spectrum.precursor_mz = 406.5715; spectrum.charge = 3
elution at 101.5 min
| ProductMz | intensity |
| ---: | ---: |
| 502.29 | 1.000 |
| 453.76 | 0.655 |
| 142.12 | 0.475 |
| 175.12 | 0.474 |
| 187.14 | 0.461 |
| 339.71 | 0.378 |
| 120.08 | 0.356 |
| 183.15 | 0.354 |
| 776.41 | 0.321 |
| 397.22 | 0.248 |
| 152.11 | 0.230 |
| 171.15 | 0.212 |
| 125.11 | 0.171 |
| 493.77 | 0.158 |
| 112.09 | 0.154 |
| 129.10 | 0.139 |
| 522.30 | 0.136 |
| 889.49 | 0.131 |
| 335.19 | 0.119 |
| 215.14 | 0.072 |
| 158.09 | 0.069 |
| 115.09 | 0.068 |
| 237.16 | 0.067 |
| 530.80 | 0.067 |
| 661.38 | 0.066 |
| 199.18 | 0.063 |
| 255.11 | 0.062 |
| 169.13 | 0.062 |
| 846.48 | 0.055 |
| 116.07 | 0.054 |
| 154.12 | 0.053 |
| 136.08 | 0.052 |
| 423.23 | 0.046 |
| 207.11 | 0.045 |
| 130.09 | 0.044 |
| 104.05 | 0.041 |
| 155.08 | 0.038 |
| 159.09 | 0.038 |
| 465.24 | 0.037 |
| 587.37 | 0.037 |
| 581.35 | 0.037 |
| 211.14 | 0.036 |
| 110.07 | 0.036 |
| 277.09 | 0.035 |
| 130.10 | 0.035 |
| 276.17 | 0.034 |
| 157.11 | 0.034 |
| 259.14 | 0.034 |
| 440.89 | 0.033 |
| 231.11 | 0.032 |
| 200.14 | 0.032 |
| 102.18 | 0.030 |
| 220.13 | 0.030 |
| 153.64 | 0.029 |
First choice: LTPIDRVFTR
Certainty: 99%
Alternatives: -
Theoretical neutral mass: 1216.6928 Da
Precursor mass error: -0.1 ppm
Explained intensity: 69%
Bond coverage: 8 of 9
Neutral mass: 1216.693 Da
Order not shown by the fragments: L1-T2
Fragment matches: Imm-R-NH3 (112.09), Imm-F (120.08), y1-H2O (157.11), y1-NH3 (158.09), y1 (175.12), int(PI-CO) (183.15), a2 (187.14), int(PI) (211.14), b2 (215.14), y2-NH3 (259.14), y2 (276.17), y8+++ (335.19), y5++ (339.71), y6++ (397.22), y3 (423.23), y7++ (453.76), y8-NH3++ (493.77), y8++ (502.29), y4 (522.30), int(PIDRV) (581.35), y5-NH3 (661.38), y6-NH3 (776.41), y7-NH3 (889.49)

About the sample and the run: Biological source: Homo sapiens. Sample details: material: peripheral blood mononuclear cells; treatment: untreated control; extract: cytoplasmic proteins; method: LC-MS/MS, Q Exactive. Protein cleavage by trypsin. The method of fragmentation was HCD.